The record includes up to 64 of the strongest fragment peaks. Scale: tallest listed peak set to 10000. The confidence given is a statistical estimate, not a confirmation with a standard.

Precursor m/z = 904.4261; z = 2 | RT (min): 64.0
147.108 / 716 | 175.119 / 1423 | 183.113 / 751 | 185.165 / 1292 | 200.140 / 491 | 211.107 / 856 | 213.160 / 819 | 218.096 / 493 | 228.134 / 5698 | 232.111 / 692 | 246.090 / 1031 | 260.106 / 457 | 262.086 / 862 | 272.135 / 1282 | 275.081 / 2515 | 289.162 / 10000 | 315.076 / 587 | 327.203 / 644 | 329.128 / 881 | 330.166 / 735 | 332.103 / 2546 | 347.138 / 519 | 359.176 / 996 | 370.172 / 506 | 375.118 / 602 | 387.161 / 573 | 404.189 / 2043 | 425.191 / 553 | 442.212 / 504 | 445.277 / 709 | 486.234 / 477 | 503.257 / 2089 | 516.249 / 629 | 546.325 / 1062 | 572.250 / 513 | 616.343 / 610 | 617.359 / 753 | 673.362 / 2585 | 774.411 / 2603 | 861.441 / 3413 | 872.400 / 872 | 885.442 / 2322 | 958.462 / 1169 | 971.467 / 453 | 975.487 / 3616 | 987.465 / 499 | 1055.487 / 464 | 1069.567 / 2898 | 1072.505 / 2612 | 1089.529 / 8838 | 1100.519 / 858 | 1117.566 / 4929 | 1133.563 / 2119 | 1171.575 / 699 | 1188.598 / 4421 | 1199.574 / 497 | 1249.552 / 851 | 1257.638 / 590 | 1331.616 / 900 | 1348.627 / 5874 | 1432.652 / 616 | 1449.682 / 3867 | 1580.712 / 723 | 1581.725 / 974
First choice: INMTC(+57.02)VNNSTGLVDNR
Match confidence: 0.99
Mods: carbamidomethylation on C5
Elemental formula: C71H122N24O27S2
Calculated monoisotopic mass: 1806.8353 Da
Mass error: +1.3 ppm
Share of listed intensity explained: 70%
Bonds covered: 14 of 15
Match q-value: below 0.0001
From protein: UBC core domain-containing protein (g.26048, A0A1B6GLR6)
Residues: 87-102
Residues whose order the peaks leave open: I1-N2
Fragment ions: 175.119: y1, 289.162: y2, 404.189: y3, 503.257: y4, 616.343: y5, 673.362: y6, 774.411: y7, 861.441: y8, 975.487: y9, 1089.529: y10, 1188.598: y11, 1348.627: y12, 1449.682: y13, 1580.712: y14, 228.134: b2, 359.176: b3, 272.135: y2-NH3, 387.161: y3-NH3, 486.234: y4-NH3, 958.462: y9-NH3, 1072.505: y10-NH3, 1171.575: y11-NH3, 1432.652: y13-NH3, 211.107: b2-NH3, 442.212: b4-H2O, 200.140: a2, 185.165: internal-LV-CO, 213.160: internal-LV, 218.096: internal-NM-CO, 232.111: internal-C(+57.02)V-CO, 246.090: internal-NM, 260.106: internal-C(+57.02)V, 262.086: internal-TC(+57.02), 329.128: internal-NMT-H2O, 347.138: internal-NMT, 1581.725: y14 iso1

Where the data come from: Experimental condition: organism: Cuerna striata; material: spermatostyles (pooled from several males); extract: SDS-PAGE gel slice, in-gel tryptic digest; fraction: gel slice 4. Digest: trypsin. The experiment used Orbitrap Fusion Lumos as its mass spectrometer.